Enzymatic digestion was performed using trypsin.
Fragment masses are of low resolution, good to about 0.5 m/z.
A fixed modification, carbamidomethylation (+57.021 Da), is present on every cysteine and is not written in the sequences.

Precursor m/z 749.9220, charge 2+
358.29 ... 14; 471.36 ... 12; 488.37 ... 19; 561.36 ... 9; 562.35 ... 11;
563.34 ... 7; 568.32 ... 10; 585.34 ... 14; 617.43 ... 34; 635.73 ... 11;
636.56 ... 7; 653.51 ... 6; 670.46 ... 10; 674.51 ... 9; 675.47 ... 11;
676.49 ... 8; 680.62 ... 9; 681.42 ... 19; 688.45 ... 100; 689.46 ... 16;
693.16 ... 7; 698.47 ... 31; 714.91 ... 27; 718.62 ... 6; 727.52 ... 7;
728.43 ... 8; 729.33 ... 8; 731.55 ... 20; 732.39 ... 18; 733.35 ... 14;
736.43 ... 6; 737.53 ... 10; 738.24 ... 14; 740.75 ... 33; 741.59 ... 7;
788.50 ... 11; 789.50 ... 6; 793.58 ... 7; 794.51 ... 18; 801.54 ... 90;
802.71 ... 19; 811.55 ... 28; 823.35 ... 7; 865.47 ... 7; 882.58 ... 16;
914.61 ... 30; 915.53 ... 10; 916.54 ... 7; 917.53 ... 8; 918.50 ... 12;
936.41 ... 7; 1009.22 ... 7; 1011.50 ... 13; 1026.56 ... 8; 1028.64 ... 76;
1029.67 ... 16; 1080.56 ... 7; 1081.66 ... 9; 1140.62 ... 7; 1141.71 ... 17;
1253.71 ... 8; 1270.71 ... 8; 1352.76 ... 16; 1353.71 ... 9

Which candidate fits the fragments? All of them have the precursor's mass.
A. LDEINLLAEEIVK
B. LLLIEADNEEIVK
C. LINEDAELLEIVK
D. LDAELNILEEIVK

LDEINLLAEEIVK, candidate A. Matching b and y ions: 20 for A, 12 for B, 11 for C and 10 for D.

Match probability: 0.99
Fragment matches: 358.29 -> b3, 471.36 -> b4 or y4-NH3, 488.37 -> y4, 568.32 -> b5-NH3, 585.34 -> b5, 617.43 -> y5, 670.46 -> y6-H2O or a6, 681.42 -> b6-NH3, 688.45 -> y6, 689.46 -> y6 13C, 698.47 -> b6, 740.75 -> precursor-H2O++, 793.58 -> b7-H2O, 794.51 -> b7-NH3, 801.54 -> y7, 802.71 -> y7 13C, 811.55 -> b7, 865.47 -> b8-NH3, 882.58 -> b8, 914.61 -> y8, 915.53 -> y8 13C, 1011.50 -> b9, 1028.64 -> y9, 1029.67 -> y9 13C, 1140.62 -> b10, 1141.71 -> y10, 1253.71 -> b11, 1270.71 -> y11, 1352.76 -> b12, 1353.71 -> b12 13C